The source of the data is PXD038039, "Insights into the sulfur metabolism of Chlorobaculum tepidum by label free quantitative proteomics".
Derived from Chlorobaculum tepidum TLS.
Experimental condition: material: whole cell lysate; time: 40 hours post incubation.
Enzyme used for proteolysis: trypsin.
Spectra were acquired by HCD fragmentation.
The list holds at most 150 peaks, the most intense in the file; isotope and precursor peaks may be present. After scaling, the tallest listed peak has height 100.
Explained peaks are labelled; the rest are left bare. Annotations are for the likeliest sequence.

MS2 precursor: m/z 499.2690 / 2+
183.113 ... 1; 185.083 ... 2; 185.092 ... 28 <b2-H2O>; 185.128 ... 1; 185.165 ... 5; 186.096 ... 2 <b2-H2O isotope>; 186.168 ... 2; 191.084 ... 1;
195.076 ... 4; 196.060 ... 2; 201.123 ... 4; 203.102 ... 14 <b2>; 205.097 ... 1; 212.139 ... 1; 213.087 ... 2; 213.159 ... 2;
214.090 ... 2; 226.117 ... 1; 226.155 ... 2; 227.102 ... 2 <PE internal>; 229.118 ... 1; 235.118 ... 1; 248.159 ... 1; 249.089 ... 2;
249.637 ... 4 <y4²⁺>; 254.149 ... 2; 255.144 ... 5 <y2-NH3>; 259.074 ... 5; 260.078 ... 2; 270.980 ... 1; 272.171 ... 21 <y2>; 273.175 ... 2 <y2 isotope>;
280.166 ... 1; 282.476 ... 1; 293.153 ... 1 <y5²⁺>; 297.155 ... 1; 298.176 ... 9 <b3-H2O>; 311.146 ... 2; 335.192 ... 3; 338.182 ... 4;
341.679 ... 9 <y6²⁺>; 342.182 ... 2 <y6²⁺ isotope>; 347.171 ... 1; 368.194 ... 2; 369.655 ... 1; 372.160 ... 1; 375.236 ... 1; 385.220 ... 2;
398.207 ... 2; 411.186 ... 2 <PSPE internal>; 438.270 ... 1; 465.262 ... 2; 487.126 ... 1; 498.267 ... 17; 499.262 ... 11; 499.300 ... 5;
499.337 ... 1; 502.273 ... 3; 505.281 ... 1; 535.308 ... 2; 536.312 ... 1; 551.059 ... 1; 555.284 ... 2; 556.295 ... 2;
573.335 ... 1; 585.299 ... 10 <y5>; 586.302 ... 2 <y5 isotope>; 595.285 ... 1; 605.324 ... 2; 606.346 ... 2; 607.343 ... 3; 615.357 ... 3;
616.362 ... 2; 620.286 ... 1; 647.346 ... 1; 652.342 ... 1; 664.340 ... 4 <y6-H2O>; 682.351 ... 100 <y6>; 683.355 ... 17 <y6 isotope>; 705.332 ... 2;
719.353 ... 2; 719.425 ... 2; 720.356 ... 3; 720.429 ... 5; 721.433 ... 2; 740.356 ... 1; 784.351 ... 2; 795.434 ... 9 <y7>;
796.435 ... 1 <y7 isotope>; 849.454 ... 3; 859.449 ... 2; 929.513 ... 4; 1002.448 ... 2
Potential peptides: {"TTIPSPEPR": "high, 99%"}
Modified residues: none
Formula: C43H72N12O15
Intensity explained: 58%
Bonds covered: 5 of 8
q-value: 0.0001
Protein's organism: Chlorobaculum tepidum
Neutral mass: 996.523 Da
Residues the ladder does not order: P6-E7, P8-R9
Looks chimeric with: EM[Oxidation]LASLSTK [z=2] - 248.159 y2, 335.192 y3, 535.308 y5, 606.346 y6, 719.425 y7